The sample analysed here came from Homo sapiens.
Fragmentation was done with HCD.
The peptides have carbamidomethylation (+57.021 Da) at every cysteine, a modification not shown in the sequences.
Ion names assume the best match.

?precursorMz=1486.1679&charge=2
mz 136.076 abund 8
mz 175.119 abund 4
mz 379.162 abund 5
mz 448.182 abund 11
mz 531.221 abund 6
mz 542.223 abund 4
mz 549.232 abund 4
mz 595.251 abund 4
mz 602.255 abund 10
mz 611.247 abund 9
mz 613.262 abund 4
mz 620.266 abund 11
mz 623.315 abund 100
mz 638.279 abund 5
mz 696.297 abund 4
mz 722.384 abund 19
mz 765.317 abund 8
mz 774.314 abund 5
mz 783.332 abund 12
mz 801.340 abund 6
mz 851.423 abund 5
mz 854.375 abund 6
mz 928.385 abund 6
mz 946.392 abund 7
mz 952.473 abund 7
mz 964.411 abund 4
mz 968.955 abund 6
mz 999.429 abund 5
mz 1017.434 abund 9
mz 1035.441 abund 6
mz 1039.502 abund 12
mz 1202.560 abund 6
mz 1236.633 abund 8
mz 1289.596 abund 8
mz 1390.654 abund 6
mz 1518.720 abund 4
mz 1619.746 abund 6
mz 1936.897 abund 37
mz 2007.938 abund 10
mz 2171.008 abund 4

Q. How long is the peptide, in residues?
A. A total of 27 residues.

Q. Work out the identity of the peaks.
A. y1 +R at 175.12; y5 at 623.32; y6 +V at 722.38; y7 +E at 851.42; y8 +T at 952.47; y9 +S at 1039.50; y10 +Y at 1202.56; y11 +S at 1289.60; y12 +T at 1390.65; y13 +Q at 1518.72; y14 +T at 1619.75; y17 +PGY at 1936.90; y17++ at 968.96; y18 +A at 2007.94; y19 +Y at 2171.01; b7 at 638.28; b8 +Y at 801.34; b9 +Y at 964.41; b10 +A at 1035.44; b6-H2O at 549.23; b7-H2O at 620.27; b8-H2O at 783.33; b9-H2O at 946.39; b10-H2O at 1017.43; internal YSGA at 379.16; imm Y at 136.08

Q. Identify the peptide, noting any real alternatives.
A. TASYSGAYYAPGYTQTSYSTEVPSTYR 99%

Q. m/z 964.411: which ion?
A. It is b9 at m/z 964.411: the first 9 residues (TASYSGAYY), charge 1+.